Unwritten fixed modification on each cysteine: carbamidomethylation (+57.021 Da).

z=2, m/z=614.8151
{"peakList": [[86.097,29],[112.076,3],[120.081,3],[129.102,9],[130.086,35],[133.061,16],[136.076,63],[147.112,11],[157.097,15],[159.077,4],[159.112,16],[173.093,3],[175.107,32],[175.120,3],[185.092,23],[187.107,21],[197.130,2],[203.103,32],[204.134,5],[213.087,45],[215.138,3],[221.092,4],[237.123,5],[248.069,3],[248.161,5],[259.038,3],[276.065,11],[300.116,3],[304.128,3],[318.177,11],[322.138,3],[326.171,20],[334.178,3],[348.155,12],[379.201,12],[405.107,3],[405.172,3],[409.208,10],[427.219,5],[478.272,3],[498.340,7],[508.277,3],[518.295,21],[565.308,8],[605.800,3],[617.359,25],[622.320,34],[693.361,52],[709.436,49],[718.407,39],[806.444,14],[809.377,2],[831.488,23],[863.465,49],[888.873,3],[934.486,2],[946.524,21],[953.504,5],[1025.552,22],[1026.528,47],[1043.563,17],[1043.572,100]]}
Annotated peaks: 86.097 is imm(L/I) | 129.102 is y1-H2O | 130.086 is y1-NH3 | 136.076 is imm(Y) | 147.112 is y1 | 159.112 is internal SV-CO | 175.107 is a2 | 185.092 is b2-H2O | 187.107 is internal SV | 203.103 is b2 | 221.092 is internal YG | 248.161 is y2 | 304.128 is internal TYG-H2O | 322.138 is internal TYG | 334.178 is internal YGL | 348.155 is b3-H2O | 379.201 is y3 | 478.272 is y4 | 565.308 is y5 | 622.320 is y6 | 693.361 is y7 | 806.444 is y8 | 863.465 is y9 | 1026.528 is y10
Potential peptides:
* TTYGLAGSVMTK (very high, 99%)
Precursor mass error: -1.0 ppm | Matched intensity: 50% | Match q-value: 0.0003 | From protein: Aldehyde dehydrogenase domain-containing protein (NEMVEDRAFT_v1g179476, A7RLS5) | Protein positions: 446-457 | Measured neutral mass: 1227.616 Da

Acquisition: The material is from Nematostella vectensis. Protein cleavage by trypsin. Data were collected on Q Exactive. Fragments with a clear isotope pattern were recalculated as singly charged ions.